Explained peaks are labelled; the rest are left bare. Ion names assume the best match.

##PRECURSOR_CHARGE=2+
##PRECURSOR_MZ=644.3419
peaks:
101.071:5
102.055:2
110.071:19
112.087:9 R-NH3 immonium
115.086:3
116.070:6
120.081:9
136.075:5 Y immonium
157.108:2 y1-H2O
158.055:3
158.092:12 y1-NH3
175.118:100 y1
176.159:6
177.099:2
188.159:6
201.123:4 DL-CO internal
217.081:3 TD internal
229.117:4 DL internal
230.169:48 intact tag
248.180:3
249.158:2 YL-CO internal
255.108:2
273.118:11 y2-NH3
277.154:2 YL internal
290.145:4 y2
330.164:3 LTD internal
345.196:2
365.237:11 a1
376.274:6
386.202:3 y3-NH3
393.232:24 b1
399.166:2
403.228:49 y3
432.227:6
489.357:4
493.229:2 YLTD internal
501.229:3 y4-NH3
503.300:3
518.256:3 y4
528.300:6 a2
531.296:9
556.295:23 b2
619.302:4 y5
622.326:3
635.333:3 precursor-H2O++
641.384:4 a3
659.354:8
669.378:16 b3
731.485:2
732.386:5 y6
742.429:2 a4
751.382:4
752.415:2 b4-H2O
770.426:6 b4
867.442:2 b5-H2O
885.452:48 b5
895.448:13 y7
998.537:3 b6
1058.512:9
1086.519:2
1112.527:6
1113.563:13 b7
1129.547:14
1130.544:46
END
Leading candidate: [TMT6plex]-YYLTDLDR
Match confidence: very strong, 99%
Close rivals: none
Mods: a TMT 6/10/11-plex tag on the N-terminus | Intensity explained: 70% | Cleavages seen: 7 of 7 | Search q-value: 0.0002 | From protein: Guanine nucleotide-binding protein subunit alpha (NEMVEDRAFT_v1g242737, A7S470) | Taxon: Nematostella vectensis | Measured neutral mass: 1286.669 Da | Stretches of unproven order: none

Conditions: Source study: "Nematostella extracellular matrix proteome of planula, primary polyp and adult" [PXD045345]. organism=Nematostella vectensis. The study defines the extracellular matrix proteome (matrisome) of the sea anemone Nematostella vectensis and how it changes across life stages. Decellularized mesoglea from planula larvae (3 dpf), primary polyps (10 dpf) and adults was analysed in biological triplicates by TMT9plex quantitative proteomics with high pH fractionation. Sample details: material: decellularized mesoglea (extracellular matrix). Protein cleavage by trypsin. Recorded on Q Exactive.